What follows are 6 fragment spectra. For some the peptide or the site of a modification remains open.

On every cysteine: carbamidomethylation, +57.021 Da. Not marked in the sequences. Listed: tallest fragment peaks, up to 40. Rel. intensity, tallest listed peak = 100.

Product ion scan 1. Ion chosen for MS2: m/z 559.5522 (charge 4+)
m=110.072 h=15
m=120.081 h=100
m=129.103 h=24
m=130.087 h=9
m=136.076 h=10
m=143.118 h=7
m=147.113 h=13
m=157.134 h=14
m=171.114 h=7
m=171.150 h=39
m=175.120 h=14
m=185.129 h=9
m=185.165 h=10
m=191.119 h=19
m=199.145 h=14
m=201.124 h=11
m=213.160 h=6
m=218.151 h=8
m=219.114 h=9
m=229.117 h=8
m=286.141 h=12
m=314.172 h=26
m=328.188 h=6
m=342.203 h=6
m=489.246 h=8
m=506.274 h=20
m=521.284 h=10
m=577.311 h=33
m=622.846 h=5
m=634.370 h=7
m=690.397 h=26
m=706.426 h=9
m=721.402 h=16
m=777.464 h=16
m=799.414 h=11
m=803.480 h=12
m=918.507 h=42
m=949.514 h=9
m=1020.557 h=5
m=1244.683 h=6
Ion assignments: [(147.113, "y1"), (218.151, "y2"), (1244.683, "y11"), (622.846, "y11++"), (219.114, "b2"), (129.103, "y1-H2O"), (130.087, "y1-NH3"), (201.124, "y2-NH3"), (191.119, "a2"), (110.072, "imm H"), (120.081, "imm F")]
Peptide candidates:
1) FALDTTDKVPFAFHQSIVAK (60%)

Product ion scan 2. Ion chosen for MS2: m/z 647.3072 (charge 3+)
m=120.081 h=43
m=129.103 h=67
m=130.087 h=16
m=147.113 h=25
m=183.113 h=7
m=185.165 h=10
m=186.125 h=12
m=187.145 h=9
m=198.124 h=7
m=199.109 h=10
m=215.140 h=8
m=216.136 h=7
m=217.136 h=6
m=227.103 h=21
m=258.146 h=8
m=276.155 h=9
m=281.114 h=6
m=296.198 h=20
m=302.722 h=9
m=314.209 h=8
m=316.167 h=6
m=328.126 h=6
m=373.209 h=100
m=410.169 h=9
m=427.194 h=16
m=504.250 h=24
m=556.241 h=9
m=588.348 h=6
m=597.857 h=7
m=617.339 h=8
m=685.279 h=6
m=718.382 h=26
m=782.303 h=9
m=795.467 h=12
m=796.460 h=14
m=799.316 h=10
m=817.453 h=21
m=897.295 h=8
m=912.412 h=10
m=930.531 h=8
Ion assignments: [(147.113, "y1"), (276.155, "y2"), (373.209, "y3"), (504.250, "y4"), (617.339, "y5"), (718.382, "y6"), (817.453, "y7"), (930.531, "y8"), (897.295, "b8"), (129.103, "y1-H2O"), (130.087, "y1-NH3"), (258.146, "y2-H2O"), (328.126, "b4-H3PO4"), (427.194, "b5-H3PO4"), (556.241, "b6-H3PO4"), (685.279, "b7-H3PO4"), (799.316, "b8-H3PO4"), (912.412, "b9-H3PO4"), (187.145, "internal TL-CO"), (199.109, "internal PE-CO"), (215.140, "internal TL"), (227.103, "internal PE"), (296.198, "internal LVT-H2O"), (314.209, "internal LVT")]
Peptide candidates:
1) SGS(ph)NVEENILVTLMPEK (50%)
2) S(ph)GSNVEENILVTLMPEK (45%)

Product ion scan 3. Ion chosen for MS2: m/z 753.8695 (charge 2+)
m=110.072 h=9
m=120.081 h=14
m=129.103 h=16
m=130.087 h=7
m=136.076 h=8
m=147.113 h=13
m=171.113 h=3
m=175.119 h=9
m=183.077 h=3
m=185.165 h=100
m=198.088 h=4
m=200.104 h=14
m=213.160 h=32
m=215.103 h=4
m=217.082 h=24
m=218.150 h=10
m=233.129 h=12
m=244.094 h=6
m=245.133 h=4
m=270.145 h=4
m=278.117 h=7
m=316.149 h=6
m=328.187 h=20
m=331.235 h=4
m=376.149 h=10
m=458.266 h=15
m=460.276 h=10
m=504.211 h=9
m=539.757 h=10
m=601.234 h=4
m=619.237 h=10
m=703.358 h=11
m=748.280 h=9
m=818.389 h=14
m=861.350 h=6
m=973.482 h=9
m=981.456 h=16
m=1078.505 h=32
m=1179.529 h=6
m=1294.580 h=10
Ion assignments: [(147.113, "y1"), (218.150, "y2"), (331.235, "y3"), (460.276, "y4"), (703.358, "y6"), (818.389, "y7"), (981.456, "y8"), (1078.505, "y9"), (539.757, "y9++"), (1294.580, "y11"), (213.160, "b2"), (328.187, "b3"), (129.103, "y1-H2O"), (130.087, "y1-NH3"), (185.165, "a2"), (215.103, "internal VD"), (217.082, "internal DT"), (244.094, "internal DQ"), (316.149, "internal VDT"), (376.149, "internal PYD"), (504.211, "internal PYDQ"), (619.237, "internal PYDQD"), (748.280, "internal PYDQDE"), (136.076, "imm Y")]
Peptide candidates:
1) IVDTPYDQDELAK (99%)

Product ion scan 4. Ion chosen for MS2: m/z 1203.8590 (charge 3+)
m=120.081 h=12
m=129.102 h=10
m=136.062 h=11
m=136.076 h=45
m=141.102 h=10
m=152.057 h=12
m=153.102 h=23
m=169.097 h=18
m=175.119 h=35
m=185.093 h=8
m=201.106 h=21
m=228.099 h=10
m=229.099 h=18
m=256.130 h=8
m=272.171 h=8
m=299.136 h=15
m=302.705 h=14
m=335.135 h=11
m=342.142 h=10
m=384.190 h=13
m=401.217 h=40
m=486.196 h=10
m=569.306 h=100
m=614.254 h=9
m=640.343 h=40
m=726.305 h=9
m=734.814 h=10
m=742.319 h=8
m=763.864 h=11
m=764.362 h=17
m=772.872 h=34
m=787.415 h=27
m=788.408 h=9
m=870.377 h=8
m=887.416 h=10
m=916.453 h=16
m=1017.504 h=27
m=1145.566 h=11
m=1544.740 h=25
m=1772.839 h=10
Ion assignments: [(175.119, "y1"), (401.217, "y3"), (569.306, "y5"), (640.343, "y6"), (787.415, "y7"), (916.453, "y8"), (1017.504, "y9"), (1145.566, "y10"), (1544.740, "y14"), (772.872, "y14++"), (1772.839, "y16"), (384.190, "y3-NH3"), (763.864, "y14-H2O++"), (764.362, "y14-NH3++"), (228.099, "b3-H3PO4"), (342.142, "b4-H3PO4"), (486.196, "b6-H3PO4"), (614.254, "b7-H3PO4"), (742.319, "b8-H3PO4"), (870.377, "b9-H3PO4"), (141.102, "internal AP-CO"), (169.097, "internal AP"), (185.093, "internal PS"), (256.130, "internal SAP"), (299.136, "internal PSN"), (335.135, "internal YGN"), (120.081, "imm F"), (136.076, "imm Y")]
Peptide candidates:
1) TS(ph)GNSGQQQTYGNYLSAPMPSNTQTEFAPAPER (50%)
2) T(ph)SGNSGQQQTYGNYLSAPMPSNTQTEFAPAPER (25%)
3) TSGNS(ph)GQQQTYGNYLSAPMPSNTQTEFAPAPER (20%)

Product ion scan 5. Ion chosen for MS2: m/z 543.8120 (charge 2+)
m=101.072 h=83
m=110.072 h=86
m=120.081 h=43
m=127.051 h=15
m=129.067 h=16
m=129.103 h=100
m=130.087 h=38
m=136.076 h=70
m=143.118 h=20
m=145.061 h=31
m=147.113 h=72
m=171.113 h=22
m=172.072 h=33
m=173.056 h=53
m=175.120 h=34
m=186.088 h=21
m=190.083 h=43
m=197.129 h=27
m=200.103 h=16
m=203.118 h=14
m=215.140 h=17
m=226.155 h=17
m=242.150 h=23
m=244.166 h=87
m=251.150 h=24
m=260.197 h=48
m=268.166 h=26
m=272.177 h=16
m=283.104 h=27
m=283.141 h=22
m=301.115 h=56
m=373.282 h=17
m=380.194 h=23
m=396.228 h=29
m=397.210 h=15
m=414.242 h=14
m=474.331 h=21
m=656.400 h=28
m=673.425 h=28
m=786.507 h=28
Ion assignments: [(147.113, "y1"), (260.197, "y2"), (373.282, "y3"), (474.331, "y4"), (673.425, "y6"), (786.507, "y7"), (173.056, "b2"), (301.115, "b3"), (129.103, "y1-H2O"), (130.087, "y1-NH3"), (656.400, "y6-NH3"), (283.104, "b3-H2O"), (145.061, "a2"), (101.072, "imm Q")]
Peptide candidates:
1) DGQLQATILK (99%)

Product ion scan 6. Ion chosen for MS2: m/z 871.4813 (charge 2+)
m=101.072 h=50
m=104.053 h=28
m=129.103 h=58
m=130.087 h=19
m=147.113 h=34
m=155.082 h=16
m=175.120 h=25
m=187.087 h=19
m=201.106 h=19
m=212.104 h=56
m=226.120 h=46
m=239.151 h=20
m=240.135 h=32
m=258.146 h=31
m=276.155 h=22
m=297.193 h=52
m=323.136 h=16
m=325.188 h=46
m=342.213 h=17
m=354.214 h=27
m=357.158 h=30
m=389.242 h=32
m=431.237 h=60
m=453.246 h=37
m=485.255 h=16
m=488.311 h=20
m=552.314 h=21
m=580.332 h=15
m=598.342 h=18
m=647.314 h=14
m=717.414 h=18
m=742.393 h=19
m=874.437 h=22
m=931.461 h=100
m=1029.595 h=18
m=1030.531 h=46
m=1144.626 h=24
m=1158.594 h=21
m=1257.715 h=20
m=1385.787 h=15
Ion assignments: [(147.113, "y1"), (276.155, "y2"), (389.242, "y3"), (488.311, "y4"), (717.414, "y6"), (1029.595, "y9"), (1144.626, "y10"), (1257.715, "y11"), (1385.787, "y12"), (357.158, "b3"), (485.255, "b4"), (598.342, "b5"), (129.103, "y1-H2O"), (130.087, "y1-NH3"), (258.146, "y2-H2O"), (580.332, "b5-H2O"), (201.106, "a2"), (354.214, "internal PQK"), (101.072, "imm Q"), (104.053, "imm M")]
Peptide candidates:
1) MPQKLDAQLTQVLEK (99%)

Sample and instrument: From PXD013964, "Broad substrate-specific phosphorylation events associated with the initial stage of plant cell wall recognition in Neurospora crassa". The sample under study is from Neurospora crassa. The proteins were cleaved with trypsin. For these measurements the instrument was Q Exactive.